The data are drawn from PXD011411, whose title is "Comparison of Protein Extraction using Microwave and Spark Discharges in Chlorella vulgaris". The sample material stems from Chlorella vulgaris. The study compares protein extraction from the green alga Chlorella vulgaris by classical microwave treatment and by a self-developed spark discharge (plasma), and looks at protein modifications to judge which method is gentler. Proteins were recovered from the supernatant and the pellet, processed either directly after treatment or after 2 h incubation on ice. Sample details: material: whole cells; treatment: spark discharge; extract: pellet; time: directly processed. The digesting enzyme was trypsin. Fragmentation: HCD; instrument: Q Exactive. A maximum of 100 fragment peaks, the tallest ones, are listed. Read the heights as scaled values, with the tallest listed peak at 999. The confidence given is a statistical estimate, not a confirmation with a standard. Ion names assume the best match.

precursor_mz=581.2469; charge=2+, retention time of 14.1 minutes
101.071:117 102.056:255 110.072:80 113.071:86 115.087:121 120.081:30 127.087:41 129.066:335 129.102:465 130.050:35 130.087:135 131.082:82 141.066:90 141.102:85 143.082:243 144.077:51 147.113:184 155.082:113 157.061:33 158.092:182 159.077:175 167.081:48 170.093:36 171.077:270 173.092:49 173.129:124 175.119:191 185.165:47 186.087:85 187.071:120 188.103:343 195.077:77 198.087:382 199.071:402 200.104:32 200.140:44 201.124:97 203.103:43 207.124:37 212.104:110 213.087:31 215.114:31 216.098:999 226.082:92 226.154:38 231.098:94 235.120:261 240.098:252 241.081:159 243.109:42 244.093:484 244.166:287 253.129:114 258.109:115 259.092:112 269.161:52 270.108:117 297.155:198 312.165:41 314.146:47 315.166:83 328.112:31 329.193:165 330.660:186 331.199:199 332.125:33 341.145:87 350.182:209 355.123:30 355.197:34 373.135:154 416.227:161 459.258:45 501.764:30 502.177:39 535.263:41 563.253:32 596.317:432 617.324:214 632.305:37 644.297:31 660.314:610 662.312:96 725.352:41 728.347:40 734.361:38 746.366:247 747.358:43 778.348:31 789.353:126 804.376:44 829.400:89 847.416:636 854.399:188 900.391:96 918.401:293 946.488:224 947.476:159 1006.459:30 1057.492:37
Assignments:
102.06: E immonium
158.09: y1-NH3
175.12: y1
215.11: y2-NH3
216.10: a2
226.08: b2-H2O
244.09: b2
312.17: y3-NH3
329.19: y3
330.66: y6 2+
332.13: int(PM[Oxidation]S)
355.12: b3-H2O
373.14: b3
416.23: y4
502.18: b4
563.25: y5
596.32: y6-CH4SO
660.31: y6
789.35: y7
854.40: y8-CH4SO
900.39: y8-H2O
918.40: y8
ID: [Carbamidomethyl]-GEEEPM[Oxidation]SPGR (0.55) or GE[Carbamidomethyl]EEPM[Oxidation]SPGR (0.15)
The fragments leave the site open.